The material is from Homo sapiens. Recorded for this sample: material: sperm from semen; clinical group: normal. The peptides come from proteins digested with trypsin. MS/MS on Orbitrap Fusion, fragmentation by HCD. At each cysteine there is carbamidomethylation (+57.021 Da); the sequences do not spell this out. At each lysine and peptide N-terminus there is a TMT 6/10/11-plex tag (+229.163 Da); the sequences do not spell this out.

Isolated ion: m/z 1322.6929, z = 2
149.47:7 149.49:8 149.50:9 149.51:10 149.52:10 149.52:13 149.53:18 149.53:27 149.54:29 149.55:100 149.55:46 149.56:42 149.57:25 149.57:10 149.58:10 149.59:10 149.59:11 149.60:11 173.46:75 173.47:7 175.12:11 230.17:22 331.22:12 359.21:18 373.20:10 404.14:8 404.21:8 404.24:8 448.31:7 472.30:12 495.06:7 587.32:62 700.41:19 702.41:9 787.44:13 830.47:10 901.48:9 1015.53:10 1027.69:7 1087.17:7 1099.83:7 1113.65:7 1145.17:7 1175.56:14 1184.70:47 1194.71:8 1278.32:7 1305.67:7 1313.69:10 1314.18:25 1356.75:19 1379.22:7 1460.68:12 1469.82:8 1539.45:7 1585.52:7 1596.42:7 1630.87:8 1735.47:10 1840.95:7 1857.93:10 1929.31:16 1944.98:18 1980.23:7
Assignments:
175.12	y1
702.41	y6
830.47	y7
1113.65	y10
1184.70	y11
1356.75	y13
1469.82	y14
1857.93	y17
1944.98	y18
359.21	b1
472.30	b2
587.32	b3
700.41	b4
787.44	b5
901.48	b6
1015.53	b7
1175.56	b8
1460.68	b11
331.22	a1
1313.69	p-H2O++
1314.18	p-NH3++
230.17	intact tag
Peptide: ELDLSNNCLGDAGILQLVESVR (99%)
Modified residues: only the fixed ones
Precursor mass error: -1.1 ppm
Bond coverage: 14 of 21
From protein: Ribonuclease inhibitor (RNH1, P13489)
Protein positions: 402-423
Organism: Homo sapiens
Observed mass: 2643.371 Da